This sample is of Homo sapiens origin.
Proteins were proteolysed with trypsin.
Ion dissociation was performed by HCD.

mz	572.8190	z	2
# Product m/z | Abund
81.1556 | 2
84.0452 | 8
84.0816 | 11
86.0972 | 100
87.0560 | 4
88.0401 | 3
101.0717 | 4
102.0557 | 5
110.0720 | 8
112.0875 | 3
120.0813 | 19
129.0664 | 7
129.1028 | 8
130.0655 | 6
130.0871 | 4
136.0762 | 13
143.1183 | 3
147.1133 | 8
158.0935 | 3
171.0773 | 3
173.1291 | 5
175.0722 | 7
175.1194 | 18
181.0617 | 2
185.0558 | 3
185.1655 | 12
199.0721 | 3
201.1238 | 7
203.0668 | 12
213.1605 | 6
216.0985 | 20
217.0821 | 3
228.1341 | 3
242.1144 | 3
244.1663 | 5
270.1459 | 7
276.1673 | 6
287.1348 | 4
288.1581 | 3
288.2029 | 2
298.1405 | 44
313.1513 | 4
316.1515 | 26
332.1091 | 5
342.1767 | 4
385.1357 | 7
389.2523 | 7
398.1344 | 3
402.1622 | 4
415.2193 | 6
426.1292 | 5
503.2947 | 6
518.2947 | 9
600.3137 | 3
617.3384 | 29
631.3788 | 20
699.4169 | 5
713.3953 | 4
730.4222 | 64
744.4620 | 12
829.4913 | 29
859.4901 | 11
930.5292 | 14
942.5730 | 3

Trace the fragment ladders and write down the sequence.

Since the precursor at m/z 572.8190 has charge 2+, its neutral mass is 1143.623 Da.

We read the y series from the C-terminus, starting from water plus a proton (19.018):
y1 175.1194: +156.1016 = R
y2 276.1673: +101.0479 = T
y3 389.2523: +113.0850 = L/I
y4 503.2947: +114.0424 = N
y5 617.3384: +114.0437 = N
y6 730.4222: +113.0838 = L/I
y7 829.4913: +99.0691 = V
y8 942.5730: +113.0817 = L/I
From the last y ion up to MH+: 202.06 = a gap that fits A + M, or D + S (order open)

b ions: N-terminus first, starting mass one proton (1.007):
b2 203.0668: +202.0595 = a gap that fits A + M, or D + S (order open)
b3 316.1515: +113.0847 = L/I
b4 415.2193: +99.0678 = V

From these steps alone: [gap 202.0595]LVLNNLTR. L = Leu or Ile.

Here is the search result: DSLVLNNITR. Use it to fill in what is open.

202.0595: DS, 202.059 by calculation
The peptide's calculated mass is 1143.625 Da.

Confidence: 99%
Explained peaks: 86.0972 immonium L/I | 87.0560 immonium N | 88.0401 a1 | 112.0875 immonium R-NH3 | 158.0935 y1-NH3 | 173.1291 int(SL-CO) | 175.0722 a2 | 175.1194 y1 | 185.0558 b2-H2O | 185.1655 int(LV-CO) | 201.1238 int(SL) | 203.0668 b2 | 213.1605 int(LV) | 228.1341 int(LN) | 276.1673 y2 | 288.1581 a3 | 298.1405 b3-H2O | 316.1515 b3 | 342.1767 int(LNN) | 389.2523 y3 | 415.2193 b4 | 503.2947 y4 | 600.3137 y5-NH3 | 617.3384 y5 | 713.3953 y6-NH3 | 730.4222 y6 | 829.4913 y7 | 942.5730 y8